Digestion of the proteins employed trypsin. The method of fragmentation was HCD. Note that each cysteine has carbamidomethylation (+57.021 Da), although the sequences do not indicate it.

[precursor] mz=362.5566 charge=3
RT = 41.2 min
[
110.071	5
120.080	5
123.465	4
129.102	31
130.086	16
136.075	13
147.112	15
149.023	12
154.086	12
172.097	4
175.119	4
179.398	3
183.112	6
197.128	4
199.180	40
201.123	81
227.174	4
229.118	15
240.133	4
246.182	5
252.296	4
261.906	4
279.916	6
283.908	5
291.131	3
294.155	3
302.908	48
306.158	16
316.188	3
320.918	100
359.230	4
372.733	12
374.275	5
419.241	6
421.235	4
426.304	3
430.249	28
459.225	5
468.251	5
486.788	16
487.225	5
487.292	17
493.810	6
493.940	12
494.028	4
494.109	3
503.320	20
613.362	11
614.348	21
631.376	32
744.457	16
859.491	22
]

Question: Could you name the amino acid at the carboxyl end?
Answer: Lysine (K)

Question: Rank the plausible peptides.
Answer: IIDIQEKVK - secure, 99%

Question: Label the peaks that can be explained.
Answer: 129.102 y1-H2O; 130.086 y1-NH3; 147.112 y1; 199.180 a2; 227.174 b2; 246.182 y2; 316.188 y5 2+; 372.733 y6 2+; 374.275 y3; 421.235 y7-H2O 2+; 430.249 y7 2+; 486.788 y8 2+; 487.292 y8 2+ M+1; 503.320 y4; 613.362 y5-H2O; 614.348 y5-NH3; 631.376 y5; 744.457 y6; 859.491 y7

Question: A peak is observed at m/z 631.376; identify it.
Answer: m/z 631.376 is labelled y5, which refers to the last 5 residues (QEKVK), charge 1+.

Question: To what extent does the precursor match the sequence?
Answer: Theoretical m/z 362.5570; mass error -1.1 ppm.

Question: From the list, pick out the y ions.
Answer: y1, y2, y3, y4, y5, y6, y7 and y8.

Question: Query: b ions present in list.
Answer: b2.